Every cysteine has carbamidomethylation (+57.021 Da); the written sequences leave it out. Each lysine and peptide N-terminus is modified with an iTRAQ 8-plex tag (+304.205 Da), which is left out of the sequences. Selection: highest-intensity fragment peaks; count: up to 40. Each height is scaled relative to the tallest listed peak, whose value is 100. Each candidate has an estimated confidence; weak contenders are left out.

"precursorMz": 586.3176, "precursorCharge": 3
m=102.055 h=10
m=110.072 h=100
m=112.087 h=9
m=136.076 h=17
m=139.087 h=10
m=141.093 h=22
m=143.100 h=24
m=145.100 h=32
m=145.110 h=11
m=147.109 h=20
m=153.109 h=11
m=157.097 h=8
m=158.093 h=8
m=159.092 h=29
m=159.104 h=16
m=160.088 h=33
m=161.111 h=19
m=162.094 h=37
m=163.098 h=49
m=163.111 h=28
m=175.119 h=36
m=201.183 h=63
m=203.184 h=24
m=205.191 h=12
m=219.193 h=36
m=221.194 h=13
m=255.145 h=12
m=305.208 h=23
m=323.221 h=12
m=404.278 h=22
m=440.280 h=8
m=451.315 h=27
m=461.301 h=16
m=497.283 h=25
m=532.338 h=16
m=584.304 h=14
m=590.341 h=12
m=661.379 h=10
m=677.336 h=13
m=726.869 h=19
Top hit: VGEAWQERPGAPR, 99%
Modified residues: only the fixed ones | Elemental formula: C70[13C]7H121N24[15N]O22 | Theoretical neutral mass: 1755.9323 Da | Backbone bonds with an ion: 6 of 12 | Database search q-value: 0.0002 | Neutral mass: 1755.931 Da | Order taken from the database: W5-R8, P9-P12
Fragment ions:
175.119 → y1
159.092 → imm W
497.283 → y5
404.278 → b1
461.301 → b2
584.304 → y10²⁺
677.336 → y12²⁺
255.145 → y2-NH3
590.341 → b3
661.379 → b4
102.055 → imm E
112.087 → imm R-NH3
158.093 → y1-NH3

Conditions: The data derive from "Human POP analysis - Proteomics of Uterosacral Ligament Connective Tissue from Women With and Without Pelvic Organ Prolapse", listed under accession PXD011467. The sample was obtained from Homo sapiens. The sample: material: uterosacral ligament connective tissue. The enzyme used for digestion was trypsin. The instrument used was Q Exactive.